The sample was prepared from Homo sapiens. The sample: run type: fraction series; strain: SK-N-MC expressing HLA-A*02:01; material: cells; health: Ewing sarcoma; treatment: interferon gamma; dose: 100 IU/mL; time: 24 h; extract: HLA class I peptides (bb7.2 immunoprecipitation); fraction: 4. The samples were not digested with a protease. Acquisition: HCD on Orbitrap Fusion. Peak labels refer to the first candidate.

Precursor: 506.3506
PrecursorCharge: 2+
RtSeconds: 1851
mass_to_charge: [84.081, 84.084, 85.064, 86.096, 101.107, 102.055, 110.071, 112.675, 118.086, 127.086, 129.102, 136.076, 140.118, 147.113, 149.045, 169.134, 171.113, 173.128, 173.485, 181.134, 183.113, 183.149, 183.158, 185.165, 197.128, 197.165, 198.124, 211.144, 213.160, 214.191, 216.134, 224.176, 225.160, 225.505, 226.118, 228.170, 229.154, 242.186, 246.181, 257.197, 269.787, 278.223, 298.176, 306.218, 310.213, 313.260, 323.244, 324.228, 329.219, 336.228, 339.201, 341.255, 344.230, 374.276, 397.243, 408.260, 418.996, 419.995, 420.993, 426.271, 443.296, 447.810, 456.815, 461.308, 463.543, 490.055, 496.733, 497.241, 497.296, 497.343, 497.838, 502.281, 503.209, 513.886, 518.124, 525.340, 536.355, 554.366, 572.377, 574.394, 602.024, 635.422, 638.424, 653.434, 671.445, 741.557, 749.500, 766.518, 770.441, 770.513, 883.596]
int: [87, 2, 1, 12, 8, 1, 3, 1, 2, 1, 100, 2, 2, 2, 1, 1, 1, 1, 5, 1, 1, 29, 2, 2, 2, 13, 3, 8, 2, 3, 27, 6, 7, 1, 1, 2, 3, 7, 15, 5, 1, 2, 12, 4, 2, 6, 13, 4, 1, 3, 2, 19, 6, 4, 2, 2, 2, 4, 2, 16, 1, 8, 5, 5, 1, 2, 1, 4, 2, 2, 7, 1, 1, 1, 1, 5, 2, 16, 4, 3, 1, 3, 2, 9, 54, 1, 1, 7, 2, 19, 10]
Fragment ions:
118.086,y1
246.181,y2
374.276,y3
461.308,y4
574.394,y5
671.445,y6
336.228,y6++
770.513,y7
883.596,y8
242.186,b2
341.255,b3
638.424,b6
766.518,b7
447.810,b8++
228.170,y2-H2O
229.154,y2-NH3
443.296,y4-H2O
653.434,y6-H2O
224.176,b2-H2O
225.160,b2-NH3
323.244,b3-H2O
324.228,b3-NH3
211.144,b4-NH3++
101.107,a1
214.191,a2
313.260,a3
497.343,prec-H2O++
497.838,prec-NH3++
298.176,PLS internal
310.213,LVP internal
329.219,LSK internal
344.230,SKK internal
397.243,VPLS internal
426.271,PLSK internal
554.366,PLSKK internal
84.081,imm. K-NH3
86.096,imm. L/I
Ranking:
#1 KLVPLSKKV [very high, 99%]
Calculated mass: 1010.6852 Da
Precursor error: +1.4 ppm
Bond coverage: 8 of 8
Source protein: Protein MAK16 homolog (MAK16, Q9BXY0)
Residues: 133-141
Observed mass: 1010.687 Da
Residues whose order the peaks leave open: none